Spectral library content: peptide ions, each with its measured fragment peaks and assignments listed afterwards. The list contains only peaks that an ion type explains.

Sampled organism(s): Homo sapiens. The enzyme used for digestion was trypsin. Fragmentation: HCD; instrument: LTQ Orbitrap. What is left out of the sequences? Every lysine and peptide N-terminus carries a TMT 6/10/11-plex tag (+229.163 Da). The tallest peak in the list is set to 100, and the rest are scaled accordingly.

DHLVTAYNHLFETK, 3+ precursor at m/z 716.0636
- m/z:1143.601 | intensity:17 | annotation:b8
- m/z:1115.607 | intensity:2 | annotation:a8
- m/z:1029.558 | intensity:7 | annotation:b7
- m/z:1003.578 | intensity:3 | annotation:y6
- m/z:1001.563 | intensity:2 | annotation:a7
- m/z:848.488 | intensity:5 | annotation:b6-H2O
- m/z:795.459 | intensity:10 | annotation:b5
- m/z:777.448 | intensity:6 | annotation:b5-H2O
- m/z:753.435 | intensity:40 | annotation:y4
- m/z:694.409 | intensity:18 | annotation:b4
- m/z:666.415 | intensity:3 | annotation:a4
- m/z:640.836 | intensity:5 | annotation:b9 2+
- m/z:606.367 | intensity:16 | annotation:y3
- m/z:595.341 | intensity:24 | annotation:b3
- m/z:588.356 | intensity:4 | annotation:y3-H2O
- m/z:572.305 | intensity:3 | annotation:b8 2+
- m/z:567.346 | intensity:5 | annotation:a3
- m/z:482.257 | intensity:24 | annotation:b2
- m/z:477.324 | intensity:19 | annotation:y2
- m/z:454.262 | intensity:4 | annotation:a2
- m/z:433.751 | intensity:7 | annotation:b6 2+
- m/z:424.746 | intensity:11 | annotation:b6-H2O 2+
- m/z:398.233 | intensity:7 | annotation:b5 2+
- m/z:389.227 | intensity:21 | annotation:b5-H2O 2+
- m/z:376.276 | intensity:20 | annotation:y1
- m/z:347.708 | intensity:7 | annotation:b4 2+
- m/z:345.198 | intensity:12 | annotation:b1
- m/z:298.174 | intensity:10 | annotation:b3 2+
- m/z:252.110 | intensity:5 | annotation:int. NH
- m/z:251.151 | intensity:6 | annotation:int. HL
- m/z:230.171 | intensity:39 | annotation:tag ion
- m/z:224.115 | intensity:4 | annotation:int. NH-CO
- m/z:223.156 | intensity:7 | annotation:int. HL-CO
- m/z:136.076 | intensity:13 | annotation:immonium Y
- m/z:120.081 | intensity:8 | annotation:immonium F
- m/z:110.071 | intensity:100 | annotation:immonium H
How sure: secure

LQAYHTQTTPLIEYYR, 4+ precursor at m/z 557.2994
- m/z:953.511 | intensity:10 | annotation:y7
- m/z:943.519 | intensity:9 | annotation:b6
- m/z:856.456 | intensity:12 | annotation:y6
- m/z:842.473 | intensity:23 | annotation:b5
- m/z:743.373 | intensity:51 | annotation:y5
- m/z:705.414 | intensity:65 | annotation:b4
- m/z:677.421 | intensity:10 | annotation:a4
- m/z:630.289 | intensity:70 | annotation:y4
- m/z:628.336 | intensity:21 | annotation:b9-H2O 2+
- m/z:612.279 | intensity:13 | annotation:y4-H2O
- m/z:586.817 | intensity:11 | annotation:b8 2+
- m/z:577.812 | intensity:48 | annotation:b8-H2O 2+
- m/z:542.351 | intensity:33 | annotation:b3
- m/z:536.293 | intensity:36 | annotation:b7 2+
- m/z:527.288 | intensity:26 | annotation:b7-H2O 2+
- m/z:501.246 | intensity:44 | annotation:y3
- m/z:472.265 | intensity:41 | annotation:b6 2+
- m/z:471.313 | intensity:22 | annotation:b2
- m/z:463.259 | intensity:30 | annotation:b6-H2O 2+
- m/z:421.740 | intensity:38 | annotation:b5 2+
- m/z:343.254 | intensity:22 | annotation:b1
- m/z:338.183 | intensity:16 | annotation:y2
- m/z:321.156 | intensity:26 | annotation:y2-NH3
- m/z:243.134 | intensity:11 | annotation:int. IE
- m/z:230.171 | intensity:50 | annotation:tag ion
- m/z:230.114 | intensity:9 | annotation:int. TQ
- m/z:215.139 | intensity:9 | annotation:int. IE-CO
- m/z:211.144 | intensity:8 | annotation:int. PL
- m/z:183.149 | intensity:21 | annotation:int. PL-CO
- m/z:175.119 | intensity:56 | annotation:y1
- m/z:158.093 | intensity:20 | annotation:y1-NH3
- m/z:136.076 | intensity:100 | annotation:immonium Y
- m/z:110.071 | intensity:76 | annotation:immonium H
How sure: secure